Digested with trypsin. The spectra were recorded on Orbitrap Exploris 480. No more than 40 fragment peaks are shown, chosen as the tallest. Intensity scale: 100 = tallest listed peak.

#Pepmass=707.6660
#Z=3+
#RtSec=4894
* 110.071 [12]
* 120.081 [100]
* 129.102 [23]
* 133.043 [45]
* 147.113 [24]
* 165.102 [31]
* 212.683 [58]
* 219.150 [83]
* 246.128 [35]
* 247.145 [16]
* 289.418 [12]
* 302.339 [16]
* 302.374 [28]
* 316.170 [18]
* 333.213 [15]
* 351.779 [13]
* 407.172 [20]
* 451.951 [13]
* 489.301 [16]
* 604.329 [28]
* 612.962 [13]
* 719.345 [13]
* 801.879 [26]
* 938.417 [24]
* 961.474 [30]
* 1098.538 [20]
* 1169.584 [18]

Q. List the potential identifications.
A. VFC[Carbamidomethyl]IDSETAHEIDDGVSVK (prob. 0.99)

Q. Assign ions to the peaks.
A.
147.113: y1
333.213: y3
489.301: y5
604.329: y6
719.345: y7
961.474: y9
1098.538: y10
1169.584: y11
247.145: b2
407.172: b3
938.417: b17^2
129.102: y1-18
219.150: a2
110.071: immonium H
120.081: immonium F
133.043: immonium C(cam)

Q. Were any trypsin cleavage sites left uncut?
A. No, none.

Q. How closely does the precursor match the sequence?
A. Referenced to the computed m/z of 707.6650, the error is +1.4 ppm.

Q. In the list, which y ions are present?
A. y1, y3, y5, y6, y7, y9, y10 and y11.